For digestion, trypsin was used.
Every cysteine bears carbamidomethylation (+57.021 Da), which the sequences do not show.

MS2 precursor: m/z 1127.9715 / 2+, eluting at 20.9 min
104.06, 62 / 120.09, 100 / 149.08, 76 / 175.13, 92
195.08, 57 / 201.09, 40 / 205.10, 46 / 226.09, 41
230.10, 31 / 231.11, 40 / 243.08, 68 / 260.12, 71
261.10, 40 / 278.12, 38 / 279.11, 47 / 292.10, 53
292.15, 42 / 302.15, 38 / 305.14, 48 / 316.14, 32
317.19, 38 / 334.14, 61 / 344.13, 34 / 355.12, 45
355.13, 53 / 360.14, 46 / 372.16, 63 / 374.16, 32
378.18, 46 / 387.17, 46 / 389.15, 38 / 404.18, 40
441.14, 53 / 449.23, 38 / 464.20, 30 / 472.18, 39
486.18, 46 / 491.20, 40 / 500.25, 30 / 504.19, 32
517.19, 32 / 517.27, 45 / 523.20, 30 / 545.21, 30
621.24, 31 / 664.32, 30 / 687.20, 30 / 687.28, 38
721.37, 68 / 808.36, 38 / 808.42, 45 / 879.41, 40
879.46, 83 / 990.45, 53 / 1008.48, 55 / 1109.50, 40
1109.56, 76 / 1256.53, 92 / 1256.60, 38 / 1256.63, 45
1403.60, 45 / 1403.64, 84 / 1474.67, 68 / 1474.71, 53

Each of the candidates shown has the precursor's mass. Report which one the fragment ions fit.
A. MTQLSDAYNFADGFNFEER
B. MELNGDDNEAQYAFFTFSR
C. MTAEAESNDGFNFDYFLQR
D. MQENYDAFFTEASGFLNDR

The answer is D. The b and y ions that match come to 0 for A, 1 for B, 0 for C and 12 for D.

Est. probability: 0.99
Fragment assignments: y(3) 404.18 | y(4) 517.27 | y(5) 664.32 | y(6) 721.37 | y(7) 808.42 | y(8) 879.46 | y(9) 1008.48 | y(10) 1109.50 | y(11) 1256.60 | y(12) 1403.64 | y(13) 1474.71 | b(3) 389.15 | y(3)-NH3 387.17 | y(4)-NH3 500.25 | y(9)-H2O 990.45 | b(2)-NH3 243.08 | b(4)-NH3 486.18 | int(DAF) 334.14